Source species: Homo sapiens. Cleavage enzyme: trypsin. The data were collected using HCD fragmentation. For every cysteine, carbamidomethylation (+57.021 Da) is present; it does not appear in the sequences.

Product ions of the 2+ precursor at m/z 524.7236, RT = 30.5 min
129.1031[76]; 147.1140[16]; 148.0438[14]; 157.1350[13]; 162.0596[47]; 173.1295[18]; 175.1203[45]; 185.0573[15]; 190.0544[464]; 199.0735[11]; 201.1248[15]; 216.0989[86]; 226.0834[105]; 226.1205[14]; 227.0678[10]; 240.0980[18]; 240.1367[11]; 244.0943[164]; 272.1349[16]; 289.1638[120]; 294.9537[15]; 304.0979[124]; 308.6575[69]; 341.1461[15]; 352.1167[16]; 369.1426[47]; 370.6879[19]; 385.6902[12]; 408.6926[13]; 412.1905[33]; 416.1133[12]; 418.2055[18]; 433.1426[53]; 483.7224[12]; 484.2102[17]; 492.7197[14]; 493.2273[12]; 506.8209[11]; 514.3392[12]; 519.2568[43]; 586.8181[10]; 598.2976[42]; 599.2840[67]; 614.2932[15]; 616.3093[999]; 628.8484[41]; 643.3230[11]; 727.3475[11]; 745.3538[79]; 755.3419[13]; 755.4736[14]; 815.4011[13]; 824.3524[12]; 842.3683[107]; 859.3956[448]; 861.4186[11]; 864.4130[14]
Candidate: (ac)-M(ox)NEPTENR
Estimated confidence: 0.99
Modified residues: acetylation on the N-terminus and oxidation on M1; Precursor mass error: +3.4 ppm; Explained intensity: 85%; Backbone bonds with an ion: 7 of 7; Source protein: Adiponectin receptor protein 2 (ADIPOR2, Q86V24)
Fragment ions: 162.0596 a1, 175.1203 y1, 190.0544 b1, 216.0989 int NE-28, 226.0834 int NE-18, 240.0980 b2-64, 244.0943 int NE, 272.1349 y2-17, 289.1638 y2, 304.0979 b2, 308.6575 y5^2+, 341.1461 int NEP, 369.1426 b3-64, 416.1133 b3-17, 418.2055 y3, 433.1426 b3, 519.2568 y4, 598.2976 y5-18, 599.2840 y5-17, 616.3093 y5, 727.3475 y6-18, 745.3538 y6, 842.3683 y7-17, 859.3956 y7